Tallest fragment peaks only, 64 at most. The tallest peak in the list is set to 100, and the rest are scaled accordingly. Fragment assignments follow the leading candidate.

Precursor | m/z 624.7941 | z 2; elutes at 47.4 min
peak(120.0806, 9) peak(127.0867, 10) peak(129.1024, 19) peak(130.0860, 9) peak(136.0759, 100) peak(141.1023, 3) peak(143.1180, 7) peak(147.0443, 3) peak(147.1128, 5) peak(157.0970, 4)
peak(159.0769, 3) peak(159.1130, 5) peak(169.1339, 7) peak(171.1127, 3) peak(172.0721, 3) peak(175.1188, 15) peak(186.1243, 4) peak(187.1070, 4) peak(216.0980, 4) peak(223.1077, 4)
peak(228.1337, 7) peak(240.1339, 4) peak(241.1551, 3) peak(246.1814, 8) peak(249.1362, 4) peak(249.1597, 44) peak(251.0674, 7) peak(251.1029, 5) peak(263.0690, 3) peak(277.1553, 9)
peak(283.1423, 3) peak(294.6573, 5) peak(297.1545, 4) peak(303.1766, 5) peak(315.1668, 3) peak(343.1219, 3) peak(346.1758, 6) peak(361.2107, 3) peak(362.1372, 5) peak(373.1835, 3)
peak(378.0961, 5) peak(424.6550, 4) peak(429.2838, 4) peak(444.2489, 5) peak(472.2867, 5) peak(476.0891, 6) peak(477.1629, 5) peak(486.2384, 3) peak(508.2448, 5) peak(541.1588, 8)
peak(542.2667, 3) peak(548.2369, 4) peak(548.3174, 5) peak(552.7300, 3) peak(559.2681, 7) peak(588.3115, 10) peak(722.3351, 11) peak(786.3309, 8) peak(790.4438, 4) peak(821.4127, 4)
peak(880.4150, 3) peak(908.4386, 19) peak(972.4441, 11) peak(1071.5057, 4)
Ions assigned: 147.1128 is y1 +K | 246.1814 is y2 +V | 361.2107 is y3 +D | 508.2448 is y4 +M(ox) | 786.3309 is y6 +YD | 972.4441 is y8 +SV | 277.1553 is b2 +IY | 129.1024 is y1-H2O | 130.0860 is y1-NH3 | 444.2489 is y4-CH4SO | 722.3351 is y6-CH4SO | 908.4386 is y8-CH4SO | 1071.5057 is y9-CH4SO | 346.1758 is b3-H2O | 249.1597 is a2 | 159.1130 is SV-CO internal | 187.1070 is SV internal | 223.1077 is YS-CO internal | 251.1029 is YS internal | 263.0690 is DM(ox) internal | 362.1372 is M(ox)DV internal | 378.0961 is DM(ox)D internal | 477.1629 is DM(ox)DV internal | 541.1588 is YDM(ox)D internal | 136.0759 is imm(Y)
Candidates, best first:
- IYSVYDM(ox)DVK [firm, 99%]
Cleavages seen: 6 of 9 | Species: Echinicola pacifica | Neutral mass: 1247.574 Da | Stretches of unproven order: I1-Y2, S3-V4, Y5-D6

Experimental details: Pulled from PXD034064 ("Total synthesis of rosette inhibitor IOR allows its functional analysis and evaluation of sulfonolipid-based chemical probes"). Proteins were cut into peptides with trypsin.